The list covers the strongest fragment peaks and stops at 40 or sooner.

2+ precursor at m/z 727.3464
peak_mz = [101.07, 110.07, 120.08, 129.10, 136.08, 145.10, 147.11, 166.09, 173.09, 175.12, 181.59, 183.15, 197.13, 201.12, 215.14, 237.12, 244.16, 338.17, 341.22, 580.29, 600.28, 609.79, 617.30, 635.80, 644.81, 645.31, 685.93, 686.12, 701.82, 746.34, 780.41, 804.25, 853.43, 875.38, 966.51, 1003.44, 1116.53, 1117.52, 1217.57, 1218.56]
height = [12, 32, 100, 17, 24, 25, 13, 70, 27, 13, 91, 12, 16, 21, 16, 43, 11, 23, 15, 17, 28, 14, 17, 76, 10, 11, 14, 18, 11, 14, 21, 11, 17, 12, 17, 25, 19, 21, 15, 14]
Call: VGTDMLEEQITAF
ID confidence: 0.99
Modified residues: none
Mass error: -1.6 ppm
Matched intensity: 40%
Bond coverage: 7 of 12
Peptide ends: one end was not made by the enzyme
Residues whose order the peaks leave open: V1-L6
Fragment annotation:
* 101.07 = immonium Q
* 120.08 = immonium F
* 129.10 = a2
* 166.09 = y1
* 237.12 = y2
* 338.17 = y3
* 617.30 = b6
* 746.34 = b7
* 875.38 = b8
* 1003.44 = b9
* 1116.53 = b10
* 1117.52 = b10 M+1
* 1217.57 = b11

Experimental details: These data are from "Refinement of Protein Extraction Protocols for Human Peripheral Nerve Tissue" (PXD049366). The material is from Homo sapiens. Sample conditions: material: sural nerve tissue, fresh frozen; extract: RIPA buffer then 8 M urea, Bullet Blender; dose: 4700 µg tissue. The enzyme used for digestion was trypsin. MS/MS on Orbitrap Eclipse, fragmentation by HCD.